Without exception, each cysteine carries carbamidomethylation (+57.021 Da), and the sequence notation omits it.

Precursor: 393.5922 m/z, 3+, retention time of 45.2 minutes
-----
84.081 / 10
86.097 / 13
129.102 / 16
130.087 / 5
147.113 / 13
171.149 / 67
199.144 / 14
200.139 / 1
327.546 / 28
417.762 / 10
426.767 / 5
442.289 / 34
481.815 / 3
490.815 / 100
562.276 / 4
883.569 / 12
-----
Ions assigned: 84.081 (Imm-K-NH3), 86.097 (Imm-L/I), 129.102 (y1-H2O), 130.087 (y1-NH3), 147.113 (y1), 171.149 (a2), 199.144 (b2), 327.546 (y8(3+)), 442.289 (y7(2+)), 481.815 (y8-H2O(2+)), 490.815 (y8(2+)), 883.569 (y7)
First choice: VVPPKREILK, highly likely
Elemental formula: C55H99N15O13
Matched intensity: 94%
Backbone bonds with an ion: 3 of 9
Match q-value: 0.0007
Species: Pseudomonas putida

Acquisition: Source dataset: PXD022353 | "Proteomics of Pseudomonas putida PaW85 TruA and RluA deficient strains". Biological source: Pseudomonas putida KT2440. Sample details: strain: PaW85 (KT2440 isogenic); material: whole cells; genotype: wild type; medium: M9 glucose + casamino acids; time: mid-log phase. The peptides come from proteins digested with trypsin. Spectrometer: LTQ Orbitrap XL.